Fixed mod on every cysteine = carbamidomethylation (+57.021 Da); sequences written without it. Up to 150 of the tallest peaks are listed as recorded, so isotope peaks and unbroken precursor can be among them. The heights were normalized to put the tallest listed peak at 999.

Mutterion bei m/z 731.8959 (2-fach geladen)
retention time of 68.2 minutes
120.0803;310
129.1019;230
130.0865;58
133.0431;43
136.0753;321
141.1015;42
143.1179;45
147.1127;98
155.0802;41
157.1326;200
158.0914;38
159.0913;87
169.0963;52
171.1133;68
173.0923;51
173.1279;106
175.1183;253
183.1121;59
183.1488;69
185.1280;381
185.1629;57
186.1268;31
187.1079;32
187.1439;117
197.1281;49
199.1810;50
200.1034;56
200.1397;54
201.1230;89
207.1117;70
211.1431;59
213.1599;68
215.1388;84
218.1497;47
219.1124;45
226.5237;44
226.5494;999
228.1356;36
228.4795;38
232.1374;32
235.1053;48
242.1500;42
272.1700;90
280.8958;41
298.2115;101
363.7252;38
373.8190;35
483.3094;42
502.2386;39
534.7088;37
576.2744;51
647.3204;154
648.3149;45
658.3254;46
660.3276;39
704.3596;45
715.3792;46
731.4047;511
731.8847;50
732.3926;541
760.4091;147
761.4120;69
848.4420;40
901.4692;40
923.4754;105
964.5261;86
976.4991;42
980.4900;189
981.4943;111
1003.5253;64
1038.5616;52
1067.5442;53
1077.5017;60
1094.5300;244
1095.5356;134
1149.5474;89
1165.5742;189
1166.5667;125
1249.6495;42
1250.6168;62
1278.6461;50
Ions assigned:
175.1183: y_1 +R
647.3204: y_5
760.4091: y_6 +I
923.4754: y_7 +Y
980.4900: y_8 +G
1094.5300: y_9 +N
1165.5742: y_10 +A
1278.6461: y_11 +L
185.1280: b_2 +IA
298.2115: b_3 +L
158.0914: y_1-NH3
1077.5017: y_9-NH3
157.1326: a_2
136.0753: Y immonium
159.0913: W immonium
761.4120: y_6 iso1
981.4943: y_8 iso1
1095.5356: y_9 iso1
Suggested sequence: IALANGYIANTWR, 99%
Mods: none
Chemical formula: C67H103N19O18
Mass error: +3.0 ppm
Explained intensity: 33%
Bond coverage: 8 of 12
Measured neutral mass: 1461.777 Da
Order not shown by the fragments: I1-A2, A9-W12

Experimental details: The sample: material: tomb wall material. Digestion enzyme: trypsin. Instrument = Orbitrap Exploris 480; fragmentation = HCD.